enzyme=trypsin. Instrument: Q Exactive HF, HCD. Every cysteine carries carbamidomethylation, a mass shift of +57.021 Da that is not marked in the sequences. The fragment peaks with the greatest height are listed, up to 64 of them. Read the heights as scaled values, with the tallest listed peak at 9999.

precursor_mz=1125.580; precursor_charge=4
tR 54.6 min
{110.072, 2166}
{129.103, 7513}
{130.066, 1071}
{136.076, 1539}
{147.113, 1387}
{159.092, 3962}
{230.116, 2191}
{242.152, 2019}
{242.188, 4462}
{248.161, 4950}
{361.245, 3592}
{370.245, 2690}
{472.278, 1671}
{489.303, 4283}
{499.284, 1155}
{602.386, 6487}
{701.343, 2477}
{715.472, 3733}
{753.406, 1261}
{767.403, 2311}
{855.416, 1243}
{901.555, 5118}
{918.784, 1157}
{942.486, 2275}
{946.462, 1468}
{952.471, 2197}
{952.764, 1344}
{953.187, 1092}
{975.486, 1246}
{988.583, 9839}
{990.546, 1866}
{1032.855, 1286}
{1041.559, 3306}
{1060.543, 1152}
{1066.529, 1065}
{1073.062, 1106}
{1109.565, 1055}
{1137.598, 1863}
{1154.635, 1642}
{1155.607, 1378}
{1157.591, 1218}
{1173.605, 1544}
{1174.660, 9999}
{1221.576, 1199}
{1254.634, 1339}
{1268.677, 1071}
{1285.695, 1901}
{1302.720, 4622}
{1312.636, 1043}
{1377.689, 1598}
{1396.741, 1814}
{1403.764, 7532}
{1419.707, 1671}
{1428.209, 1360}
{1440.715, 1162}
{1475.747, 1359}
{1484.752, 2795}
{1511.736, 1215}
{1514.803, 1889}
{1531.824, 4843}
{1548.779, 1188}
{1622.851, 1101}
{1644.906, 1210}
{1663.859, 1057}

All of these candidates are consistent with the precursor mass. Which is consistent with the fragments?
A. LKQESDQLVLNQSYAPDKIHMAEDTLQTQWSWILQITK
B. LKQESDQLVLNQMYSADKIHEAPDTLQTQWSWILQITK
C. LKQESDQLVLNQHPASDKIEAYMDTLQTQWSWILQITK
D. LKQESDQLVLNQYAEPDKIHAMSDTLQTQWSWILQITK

C, i.e. LKQESDQLVLNQHPASDKIEAYMDTLQTQWSWILQITK.

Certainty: very high, 99%
Peaks accounted for:
110.072: H immonium
129.103: y1-H2O
136.076: Y immonium
147.113: y1
159.092: W immonium
242.152: int QL
242.188: b2
248.161: y2
361.245: y3
370.245: b3
472.278: y4-NH3
489.303: y4
499.284: b4
602.386: y5
701.343: b6
715.472: y6
767.403: b13++
901.555: y7
918.784: b24+++
942.486: b8
952.471: b17++
988.583: y8
1032.855: b27+++
1041.559: b9
1066.529: b28+++
1073.062: b19++
1137.598: b20++
1154.635: b10
1174.660: y9
1254.634: b22++
1268.677: b11
1285.695: y10-NH3
1302.720: y10
1377.689: b24++
1396.741: b12
1403.764: y11
1428.209: b25++
1475.747: b26-H2O++
1484.752: b26++
1514.803: y12-NH3
1531.824: y12
1548.779: b27++
1644.906: y13